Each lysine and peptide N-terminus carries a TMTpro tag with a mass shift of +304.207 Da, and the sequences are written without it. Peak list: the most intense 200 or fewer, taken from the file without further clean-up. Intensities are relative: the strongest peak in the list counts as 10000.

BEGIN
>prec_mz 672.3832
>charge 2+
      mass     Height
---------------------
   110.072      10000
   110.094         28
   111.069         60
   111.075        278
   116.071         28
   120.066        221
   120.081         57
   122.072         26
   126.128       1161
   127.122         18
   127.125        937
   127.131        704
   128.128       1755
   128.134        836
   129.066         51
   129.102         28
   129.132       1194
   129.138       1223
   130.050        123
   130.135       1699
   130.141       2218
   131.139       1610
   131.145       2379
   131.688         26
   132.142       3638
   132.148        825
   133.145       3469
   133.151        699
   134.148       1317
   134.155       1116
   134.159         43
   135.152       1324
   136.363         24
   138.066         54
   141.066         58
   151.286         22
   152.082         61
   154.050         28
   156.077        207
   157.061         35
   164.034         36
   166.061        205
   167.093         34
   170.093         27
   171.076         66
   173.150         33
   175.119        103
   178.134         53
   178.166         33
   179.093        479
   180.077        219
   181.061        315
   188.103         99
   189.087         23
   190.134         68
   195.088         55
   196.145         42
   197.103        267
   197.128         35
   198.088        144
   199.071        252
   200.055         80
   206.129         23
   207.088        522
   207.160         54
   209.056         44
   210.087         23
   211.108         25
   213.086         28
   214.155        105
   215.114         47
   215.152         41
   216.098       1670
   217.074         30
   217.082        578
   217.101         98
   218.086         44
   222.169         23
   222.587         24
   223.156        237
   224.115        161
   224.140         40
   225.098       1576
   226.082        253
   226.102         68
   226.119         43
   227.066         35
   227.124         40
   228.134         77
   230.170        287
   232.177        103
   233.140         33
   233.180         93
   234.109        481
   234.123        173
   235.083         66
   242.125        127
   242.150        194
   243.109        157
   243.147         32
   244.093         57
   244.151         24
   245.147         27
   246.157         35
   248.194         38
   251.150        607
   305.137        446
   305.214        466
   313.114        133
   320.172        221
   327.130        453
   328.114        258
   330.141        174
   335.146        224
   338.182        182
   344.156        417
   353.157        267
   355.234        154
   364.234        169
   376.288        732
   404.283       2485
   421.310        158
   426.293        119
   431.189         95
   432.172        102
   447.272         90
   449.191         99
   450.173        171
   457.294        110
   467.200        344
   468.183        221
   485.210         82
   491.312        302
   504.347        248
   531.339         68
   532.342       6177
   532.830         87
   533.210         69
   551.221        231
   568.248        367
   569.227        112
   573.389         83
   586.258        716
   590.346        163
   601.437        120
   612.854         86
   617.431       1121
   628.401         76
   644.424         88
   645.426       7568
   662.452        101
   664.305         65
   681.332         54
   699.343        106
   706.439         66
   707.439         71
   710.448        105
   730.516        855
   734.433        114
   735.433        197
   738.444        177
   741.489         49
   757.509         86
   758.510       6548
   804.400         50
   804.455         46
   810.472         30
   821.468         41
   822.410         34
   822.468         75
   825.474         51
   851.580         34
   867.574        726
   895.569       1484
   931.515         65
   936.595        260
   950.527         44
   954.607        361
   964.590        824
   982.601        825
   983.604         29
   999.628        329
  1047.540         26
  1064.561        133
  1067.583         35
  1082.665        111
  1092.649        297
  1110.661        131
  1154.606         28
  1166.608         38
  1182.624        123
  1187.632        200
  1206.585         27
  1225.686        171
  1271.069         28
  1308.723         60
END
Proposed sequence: VQLLHSQNT - very strong, 99%
Modified residues: only the fixed ones
Chemical formula: C52[13C]7H99N15[15N]2O18
Monoisotopic mass: 1342.7530 Da
Precursor error: -0.8 ppm
Share of listed intensity explained: 87%
Measured neutral mass: 1342.752 Da
Assignments: y1 = 120.066 | y2 = 234.109 | y5 = 586.258 | y6 = 699.343 | b1 = 404.283 | b2 = 532.342 | b3 = 645.426 | b4 = 758.510 | b5 = 895.569 | b6 = 982.601 | b7 = 1110.661 | b8++ = 612.854 | y2-H2O = 216.098 | y2-NH3 = 217.082 | y3-H2O = 344.156 | y4-H2O = 431.189 | y4-NH3 = 432.172 | y5-H2O = 568.248 | y5-NH3 = 569.227 | y6-H2O = 681.332 | b3-NH3 = 628.401 | b4-NH3 = 741.489 | b6-H2O = 964.590 | b7-H2O = 1092.649 | a1 = 376.288 | a2 = 504.347 | a3 = 617.431 | a4 = 730.516 | a5 = 867.574 | a6 = 954.607 | a7 = 1082.665 | int. HS-CO = 197.103 | int. HS-H2O = 207.088 | int. QL-CO = 214.155 | int. QN-CO = 215.114 | int. LH-CO = 223.156 | int. HS = 225.098 | int. QL = 242.150 | int. QN = 243.109 | int. LH = 251.150 | int. LHS-H2O = 320.172 | int. SQN = 330.141 | int. HSQ-H2O = 335.146 | int. LHS = 338.182 | int. HSQ = 353.157 | int. QLL = 355.234 | int. LLH = 364.234 | int. HSQN = 467.200 | imm(H) = 110.072 | whole tag = 305.214 | reporter ion = 126.128 | reporter ion = 127.122 | reporter ion = 127.125 | reporter ion = 127.131 | reporter ion = 128.128 | reporter ion = 128.134 | reporter ion = 129.132 | reporter ion = 129.138 | reporter ion = 130.135 | reporter ion = 130.141 | reporter ion = 131.139 | reporter ion = 131.145 | reporter ion = 132.142 | reporter ion = 132.148 | reporter ion = 133.145 | reporter ion = 133.151 | reporter ion = 134.148 | reporter ion = 134.155 | reporter ion = 134.159 | reporter ion = 135.152 | imm(H) M+1 = 111.075 | y2-H2O M+1 = 217.101 | y2-NH3 M+1 = 218.086 | int. HS M+1 = 226.102 | b6 M+1 = 983.604

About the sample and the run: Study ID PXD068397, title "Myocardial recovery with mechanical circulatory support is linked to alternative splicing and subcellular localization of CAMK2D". The sample was sourced from Homo sapiens. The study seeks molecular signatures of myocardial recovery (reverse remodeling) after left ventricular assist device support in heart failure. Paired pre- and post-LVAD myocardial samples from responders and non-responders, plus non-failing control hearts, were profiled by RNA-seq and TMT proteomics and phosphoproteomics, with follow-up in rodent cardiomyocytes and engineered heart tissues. Protein cleavage by trypsin. Recorded on Q Exactive HF-X. Fragment m/z values are singly charged equivalents where a charge could be assigned, and as recorded otherwise.